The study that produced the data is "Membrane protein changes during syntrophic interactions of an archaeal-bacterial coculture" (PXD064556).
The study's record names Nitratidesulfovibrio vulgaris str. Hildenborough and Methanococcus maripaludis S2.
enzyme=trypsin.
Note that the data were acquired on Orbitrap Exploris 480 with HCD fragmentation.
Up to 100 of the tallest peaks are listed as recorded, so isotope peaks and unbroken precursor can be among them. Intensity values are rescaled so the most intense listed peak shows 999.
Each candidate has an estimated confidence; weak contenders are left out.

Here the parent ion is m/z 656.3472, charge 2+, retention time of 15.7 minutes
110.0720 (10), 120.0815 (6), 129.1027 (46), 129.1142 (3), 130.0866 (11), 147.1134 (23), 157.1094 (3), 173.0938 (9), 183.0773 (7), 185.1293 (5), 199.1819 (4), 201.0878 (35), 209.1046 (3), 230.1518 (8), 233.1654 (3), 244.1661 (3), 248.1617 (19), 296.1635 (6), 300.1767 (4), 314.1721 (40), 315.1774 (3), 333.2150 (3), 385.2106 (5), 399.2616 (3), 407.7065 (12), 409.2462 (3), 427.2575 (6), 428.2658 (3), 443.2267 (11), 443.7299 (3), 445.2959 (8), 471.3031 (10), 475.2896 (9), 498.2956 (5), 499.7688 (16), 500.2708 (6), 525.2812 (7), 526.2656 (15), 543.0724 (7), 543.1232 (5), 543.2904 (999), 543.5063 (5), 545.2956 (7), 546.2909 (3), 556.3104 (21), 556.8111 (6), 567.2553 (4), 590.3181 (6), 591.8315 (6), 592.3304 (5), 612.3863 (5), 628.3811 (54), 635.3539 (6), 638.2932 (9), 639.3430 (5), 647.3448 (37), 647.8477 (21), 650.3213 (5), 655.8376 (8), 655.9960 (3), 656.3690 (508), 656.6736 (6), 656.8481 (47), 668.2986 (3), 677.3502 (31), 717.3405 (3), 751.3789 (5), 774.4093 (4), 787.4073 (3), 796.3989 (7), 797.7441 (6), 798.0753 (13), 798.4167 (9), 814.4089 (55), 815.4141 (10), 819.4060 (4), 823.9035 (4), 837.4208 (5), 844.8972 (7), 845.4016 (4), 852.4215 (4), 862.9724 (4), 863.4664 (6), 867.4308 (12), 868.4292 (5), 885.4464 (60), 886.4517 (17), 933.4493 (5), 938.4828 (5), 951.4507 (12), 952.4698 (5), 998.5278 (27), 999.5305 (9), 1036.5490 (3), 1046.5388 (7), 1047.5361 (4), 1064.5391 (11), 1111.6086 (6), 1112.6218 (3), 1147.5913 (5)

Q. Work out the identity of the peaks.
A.
| m/z | ion |
|---|---|
| 147.1134 | y1 +K |
| 248.1617 | y2 +T |
| 475.2896 | y4 +NL |
| 590.3181 | y5 +D |
| 677.3502 | y6 +S |
| 814.4089 | y7 +H |
| 407.7065 | y7++ |
| 885.4464 | y8 +A |
| 443.2267 | y8++ |
| 998.5278 | y9 +L |
| 499.7688 | y9++ |
| 1111.6086 | y10 +L |
| 556.3104 | y10++ |
| 591.8315 | y11++ +A |
| 201.0878 | b2 +EA |
| 314.1721 | b3 +L |
| 427.2575 | b4 +L |
| 498.2956 | b5 +A |
| 635.3539 | b6 +H |
| 837.4208 | b8 +SD |
| 951.4507 | b9 +N |
| 1064.5391 | b10 +L |
| 129.1027 | y1-H2O |
| 130.0866 | y1-NH3 |
| 230.1518 | y2-H2O |
| 796.3989 | y7-H2O |
| 867.4308 | y8-H2O |
| 183.0773 | b2-H2O |
| 296.1635 | b3-H2O |
| 409.2462 | b4-H2O |
| 819.4060 | b8-H2O |
| 933.4493 | b9-H2O |
| 1046.5388 | b10-H2O |
| 173.0938 | a2 |
| 399.2616 | a4 |
| 1036.5490 | a10 |
| 647.3448 | precursor-H2O++ |
| 110.0720 | immonium H |
| 315.1774 | b3 isotope |
| 443.7299 | y8++ isotope |
| 500.2708 | y9++ isotope |
| 556.8111 | y10++ isotope |
| 592.3304 | y11++ isotope |
| 647.8477 | precursor-H2O++ isotope |
| 815.4141 | y7 isotope |
| 868.4292 | y8-H2O isotope |
| 886.4517 | y8 isotope |
| 999.5305 | y9 isotope |
| 1047.5361 | b10-H2O isotope |
| 1112.6218 | y10 isotope |

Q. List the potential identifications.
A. {"EALLAHSDNLTK": 0.90}

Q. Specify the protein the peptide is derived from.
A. Flagellar hook-associated protein 1 (DVU_0519, Q72EQ0, Nitratidesulfovibrio vulgaris), residues 134 to 145.

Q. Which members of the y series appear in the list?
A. y1, y2, y4, y5, y6, y7, y8, y9, y10 and y11.

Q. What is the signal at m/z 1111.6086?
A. For m/z 1111.6086, the assignment is y10: the last 10 residues (LLAHSDNLTK), charge 1+.

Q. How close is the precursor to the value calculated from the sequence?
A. Compared with the calculated m/z (656.3488), the error amounts to -2.4 ppm.